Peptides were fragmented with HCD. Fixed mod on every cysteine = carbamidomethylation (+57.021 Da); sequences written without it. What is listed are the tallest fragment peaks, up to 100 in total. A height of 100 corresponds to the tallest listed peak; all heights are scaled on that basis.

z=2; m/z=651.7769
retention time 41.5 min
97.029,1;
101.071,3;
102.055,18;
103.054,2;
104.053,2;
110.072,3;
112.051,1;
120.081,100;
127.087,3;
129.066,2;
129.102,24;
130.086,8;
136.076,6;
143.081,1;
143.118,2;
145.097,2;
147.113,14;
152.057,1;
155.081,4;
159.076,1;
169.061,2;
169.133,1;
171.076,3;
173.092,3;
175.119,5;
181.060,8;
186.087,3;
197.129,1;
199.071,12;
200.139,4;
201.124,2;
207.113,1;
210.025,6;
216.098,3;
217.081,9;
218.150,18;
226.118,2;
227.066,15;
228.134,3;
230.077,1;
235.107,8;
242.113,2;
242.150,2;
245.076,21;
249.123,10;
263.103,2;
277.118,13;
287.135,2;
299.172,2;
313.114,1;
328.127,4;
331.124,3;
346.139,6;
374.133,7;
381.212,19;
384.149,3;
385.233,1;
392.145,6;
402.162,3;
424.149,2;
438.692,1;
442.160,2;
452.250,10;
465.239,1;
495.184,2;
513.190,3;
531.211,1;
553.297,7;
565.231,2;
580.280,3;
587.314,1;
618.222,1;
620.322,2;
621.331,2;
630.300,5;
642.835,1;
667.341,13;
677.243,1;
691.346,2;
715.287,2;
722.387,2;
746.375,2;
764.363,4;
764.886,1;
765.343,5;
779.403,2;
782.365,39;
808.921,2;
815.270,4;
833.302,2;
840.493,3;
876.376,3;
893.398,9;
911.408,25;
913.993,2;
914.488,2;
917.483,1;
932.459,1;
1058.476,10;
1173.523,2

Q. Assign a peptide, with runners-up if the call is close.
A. {"EDFEN[Deamidated]NTAYAK": "98%"}

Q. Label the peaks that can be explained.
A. 102.055 [a1+] | 120.081 [imm. F] | 129.102 [y1-H2O+] | 130.086 [y1-NH3+] | 136.076 [imm. Y] | 145.097 [internal-TA-CO] | 147.113 [y1+] | 155.081 [internal-TA-H2O] | 173.092 [internal-TA] | 200.139 [y2-H2O+] | 201.124 [y2-NH3+] | 207.113 [internal-AY-CO] | 216.098 [internal-NT] | 217.081 [a2+] | 218.150 [y2+] | 227.066 [b2-H2O+] | 230.077 [internal-N[Deamidated]N] | 235.107 [internal-AY] | 245.076 [b2+] | 249.123 [internal-FE-CO] | 263.103 [internal-DF] | 277.118 [internal-FE] | 287.135 [internal-NTA] | 313.114 [internal-N[Deamidated]NT-H2O] | 331.124 [internal-N[Deamidated]NT] | 374.133 [b3-H2O+] | 381.212 [y3+] | 392.145 [b3+] | 402.162 [internal-N[Deamidated]NTA] | 452.250 [y4+] | 553.297 [y5+] | 667.341 [y6+] | 764.363 [y7-H2O+] | 765.343 [y7-NH3+] | 782.365 [y7+] | 893.398 [y8-H2O+] | 911.408 [y8+] | 1058.476 [y9+]

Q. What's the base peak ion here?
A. That's imm. F at m/z 120.081, in other words the immonium ion of phenylalanine.

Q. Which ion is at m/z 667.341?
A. The peak at m/z 667.341 belongs to y6+, i.e. the last 6 residues (NTAYAK), charge 1+.